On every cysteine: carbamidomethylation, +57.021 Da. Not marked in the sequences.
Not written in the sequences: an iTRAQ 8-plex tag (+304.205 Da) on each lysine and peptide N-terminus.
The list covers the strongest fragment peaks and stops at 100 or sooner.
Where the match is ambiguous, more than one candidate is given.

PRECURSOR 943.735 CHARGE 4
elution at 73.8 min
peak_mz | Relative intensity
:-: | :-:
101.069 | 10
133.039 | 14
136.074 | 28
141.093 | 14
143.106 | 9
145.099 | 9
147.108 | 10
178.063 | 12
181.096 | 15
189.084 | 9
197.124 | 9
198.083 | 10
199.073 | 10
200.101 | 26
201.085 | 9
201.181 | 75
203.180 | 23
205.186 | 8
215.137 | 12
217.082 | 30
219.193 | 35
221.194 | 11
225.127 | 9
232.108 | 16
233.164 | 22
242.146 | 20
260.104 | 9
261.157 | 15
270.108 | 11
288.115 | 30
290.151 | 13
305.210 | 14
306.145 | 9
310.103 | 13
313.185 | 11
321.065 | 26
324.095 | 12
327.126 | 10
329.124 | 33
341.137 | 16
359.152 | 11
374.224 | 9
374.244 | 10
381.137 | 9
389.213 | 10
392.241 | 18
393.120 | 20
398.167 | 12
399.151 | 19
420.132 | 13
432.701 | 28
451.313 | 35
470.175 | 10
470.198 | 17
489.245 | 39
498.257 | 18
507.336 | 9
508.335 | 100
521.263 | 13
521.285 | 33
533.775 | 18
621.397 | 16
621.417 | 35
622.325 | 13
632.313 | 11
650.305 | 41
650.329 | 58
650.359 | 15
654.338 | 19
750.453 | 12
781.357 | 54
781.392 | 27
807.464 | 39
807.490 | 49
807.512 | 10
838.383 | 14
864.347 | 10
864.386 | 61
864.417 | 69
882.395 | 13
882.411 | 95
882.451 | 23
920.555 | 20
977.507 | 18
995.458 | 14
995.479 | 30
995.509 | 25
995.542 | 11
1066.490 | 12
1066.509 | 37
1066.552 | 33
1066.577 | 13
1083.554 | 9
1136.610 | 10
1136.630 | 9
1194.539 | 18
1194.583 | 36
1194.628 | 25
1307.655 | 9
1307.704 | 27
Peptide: SEEMTLAQLFLQSEAAYCCVSELGELGK (99%)
Formula: C149[13C]14H263N39[15N]2O54S3 | Intensity explained: 43% | Bonds covered: 17 of 27 | Organism: Rattus norvegicus | Neutral mass: 3770.911 Da | Stretches of unproven order: F10-S13, E14-V20, S21-E22
Matched peaks:
451.313	y1 +K
508.335	y2 +G
621.417	y3 +L
750.453	y4 +E
807.490	y5 +G
920.555	y6 +L
1136.630	y8 +SE
995.479	y15^2
392.241	b1 +S
521.285	b2 +E
650.329	b3 +E
781.357	b4 +M
882.411	b5 +T
995.509	b6 +L
1066.552	b7 +A
1194.583	b8 +Q
1307.704	b9 +L
632.313	b3-18
864.417	b5-18
977.507	b6-18
622.325	a3
270.108	int(SEA-18)
288.115	int(SEA)
306.145	int(AAY)
313.185	int(LAQ)
359.152	int(SEAA)
389.213	int(QLF)
420.132	int(CCV)
101.069	imm Q
136.074	imm Y
305.210	intact tag

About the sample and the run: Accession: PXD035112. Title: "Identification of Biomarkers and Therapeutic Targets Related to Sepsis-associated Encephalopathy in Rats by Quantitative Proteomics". This sample is of Rattus norvegicus origin. The study looks for brain proteins altered in sepsis-associated encephalopathy in a rat model. Rats got cecal ligation and puncture (CLP) or sham surgery, whole brains were taken 24 h later, and pooled brain lysates from both groups were compared by isobaric-labelled quantitative proteomics. Sample details: strain: Sprague-Dawley; material: whole brain tissue; time: 24 h after surgery; mixed groups: cecal ligation and puncture sepsis and sham surgery. The digest was prepared with trypsin. Instrument used: TripleTOF 5600.